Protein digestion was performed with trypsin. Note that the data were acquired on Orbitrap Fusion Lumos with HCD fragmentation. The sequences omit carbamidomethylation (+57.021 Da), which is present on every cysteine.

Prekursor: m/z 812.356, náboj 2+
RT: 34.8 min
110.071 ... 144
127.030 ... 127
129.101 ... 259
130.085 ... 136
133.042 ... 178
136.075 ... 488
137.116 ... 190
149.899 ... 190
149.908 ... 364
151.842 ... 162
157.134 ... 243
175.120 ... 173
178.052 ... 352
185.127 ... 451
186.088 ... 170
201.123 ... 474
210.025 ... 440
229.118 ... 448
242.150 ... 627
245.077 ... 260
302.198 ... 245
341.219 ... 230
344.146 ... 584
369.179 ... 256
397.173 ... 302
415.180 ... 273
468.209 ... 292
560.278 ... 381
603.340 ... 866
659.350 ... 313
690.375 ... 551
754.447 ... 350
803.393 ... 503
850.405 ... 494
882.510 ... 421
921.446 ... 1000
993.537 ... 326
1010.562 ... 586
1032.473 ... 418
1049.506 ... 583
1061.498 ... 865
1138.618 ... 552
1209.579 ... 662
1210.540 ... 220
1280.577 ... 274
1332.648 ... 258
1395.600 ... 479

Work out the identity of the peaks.
immonium C(cam) 133.04; y1-H2O 137.12; a2 201.12; b2 229.12; y2 302.20; b3 344.15; b4-H2O 397.17; b4 415.18; y5 603.34; y6 690.38; y7 850.41; y8 921.45; y9-NH3 1032.47; y9 1049.51; y11 1280.58; y12 1395.60

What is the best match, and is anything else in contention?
{"VEDACQACSPGFFK(+8)": "near certain"}

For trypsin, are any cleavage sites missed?
Missed cleavages: none.

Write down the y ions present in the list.
y2, y5, y6, y7, y8, y9, y11 and y12.